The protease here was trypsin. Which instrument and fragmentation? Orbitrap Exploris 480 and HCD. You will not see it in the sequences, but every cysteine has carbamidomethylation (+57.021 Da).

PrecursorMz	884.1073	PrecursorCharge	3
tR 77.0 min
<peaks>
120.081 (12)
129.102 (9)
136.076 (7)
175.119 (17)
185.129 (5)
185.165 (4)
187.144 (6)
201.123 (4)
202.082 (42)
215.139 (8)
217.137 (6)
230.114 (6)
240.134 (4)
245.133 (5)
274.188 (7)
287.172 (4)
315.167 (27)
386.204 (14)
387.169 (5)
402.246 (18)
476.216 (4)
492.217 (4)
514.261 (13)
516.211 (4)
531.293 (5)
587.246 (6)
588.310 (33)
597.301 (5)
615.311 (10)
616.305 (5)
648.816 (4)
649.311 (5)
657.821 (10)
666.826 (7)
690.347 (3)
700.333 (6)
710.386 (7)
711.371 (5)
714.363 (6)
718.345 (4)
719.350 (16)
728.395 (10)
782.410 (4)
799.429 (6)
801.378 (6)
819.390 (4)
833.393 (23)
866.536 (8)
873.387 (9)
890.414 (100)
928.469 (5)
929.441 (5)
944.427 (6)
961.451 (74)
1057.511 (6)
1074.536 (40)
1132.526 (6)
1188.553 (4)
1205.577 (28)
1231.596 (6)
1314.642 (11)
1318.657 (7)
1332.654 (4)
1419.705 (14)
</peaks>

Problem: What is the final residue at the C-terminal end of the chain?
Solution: Arginine, symbol R.

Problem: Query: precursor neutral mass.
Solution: 2649.300 Da, obtained as 3 × (m/z − 1.00728).

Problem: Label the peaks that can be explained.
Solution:
  175.119 y_1 +R
  274.188 y_2 +V
  402.246 y_4 +GA
  531.293 y_5 +E
  588.310 y_6 +G
  719.350 y_7 +M
  833.393 y_8 +N
  890.414 y_9 +G
  961.451 y_10 +A
  1074.536 y_11 +L
  1205.577 y_12 +M
  1318.657 y_13 +L
  1419.705 y_14 +T
  202.082 b_2 +SN
  315.167 b_3 +I
  386.204 b_4 +A
  514.261 b_5 +Q
  615.311 b_6 +T
  728.395 b_7 +L
  799.429 b_8 +A
  928.469 b_9 +E
  1132.526 b_11 +M[Oxidation]G
  1231.596 b_12 +V
  1332.654 b_13 +T
  873.387 y_9-NH3
  944.427 y_10-NH3
  1188.553 y_12-NH3
  597.301 b_6-H2O
  710.386 b_7-H2O
  711.371 b_7-NH3
  782.410 b_8-NH3
  1314.642 b_13-H2O
  287.172 a_3
  185.129 int IA
  187.144 int TL-CO
  201.123 int VT
  215.139 int TL
  217.137 int LM-CO
  230.114 int QT
  245.133 int LM

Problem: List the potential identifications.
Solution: SNIAQTLAEM[Oxidation]GVTLMLAGNMGEGAVR (99%)

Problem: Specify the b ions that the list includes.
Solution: b2, b3, b4, b5, b6, b7, b8, b9, b11, b12 and b13.